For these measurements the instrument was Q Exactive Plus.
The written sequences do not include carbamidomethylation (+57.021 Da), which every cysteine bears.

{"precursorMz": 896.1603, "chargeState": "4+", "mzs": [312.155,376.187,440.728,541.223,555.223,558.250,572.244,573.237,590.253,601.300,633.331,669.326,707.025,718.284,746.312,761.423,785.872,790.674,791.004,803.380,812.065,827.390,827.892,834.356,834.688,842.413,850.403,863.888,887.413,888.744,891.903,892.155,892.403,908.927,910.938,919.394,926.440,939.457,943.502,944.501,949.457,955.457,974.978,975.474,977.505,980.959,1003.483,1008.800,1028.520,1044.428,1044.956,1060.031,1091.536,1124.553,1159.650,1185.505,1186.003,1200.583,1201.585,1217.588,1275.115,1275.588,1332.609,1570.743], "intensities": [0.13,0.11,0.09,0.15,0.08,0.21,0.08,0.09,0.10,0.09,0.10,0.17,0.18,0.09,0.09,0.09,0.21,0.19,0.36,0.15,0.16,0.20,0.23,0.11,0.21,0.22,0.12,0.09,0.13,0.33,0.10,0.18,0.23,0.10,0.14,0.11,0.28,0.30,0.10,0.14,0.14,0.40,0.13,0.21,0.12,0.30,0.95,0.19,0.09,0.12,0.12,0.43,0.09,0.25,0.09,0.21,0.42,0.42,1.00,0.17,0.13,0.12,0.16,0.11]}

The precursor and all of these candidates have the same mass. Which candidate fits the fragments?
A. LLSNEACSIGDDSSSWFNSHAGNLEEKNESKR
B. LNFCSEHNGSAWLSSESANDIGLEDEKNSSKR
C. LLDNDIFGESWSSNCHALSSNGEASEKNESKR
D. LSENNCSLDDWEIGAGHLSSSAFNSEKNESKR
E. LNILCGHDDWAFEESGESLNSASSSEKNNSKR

Select D (LSENNCSLDDWEIGAGHLSSSAFNSEKNESKR).

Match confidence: 0.99
Ion assignments: 312.155 (b3-H2O), 541.223 (b5-NH3), 558.250 (b5), 633.331 (y5), 669.326 (y19+++), 707.025 (y20+++), 718.284 (b6), 761.423 (y6), 785.872 (y14++), 812.065 (y22+++), 842.413 (y15++), 850.403 (y23+++), 888.744 (y24+++), 891.903 (prec-NH3++++), 892.155 (prec-NH3++++ M+1), 892.403 (prec-NH3++++ M+2), 910.938 (y16++), 926.440 (y25+++), 939.457 (y17++), 955.457 (y26+++), 974.978 (y18++), 975.474 (y18++ M+1), 977.505 (y8), 1003.483 (y19++), 1008.800 (y27+++), 1060.031 (y20++), 1091.536 (y9), 1124.553 (y21++), 1217.588 (y22++), 1275.115 (y23++), 1332.609 (y24++), 1570.743 (y14)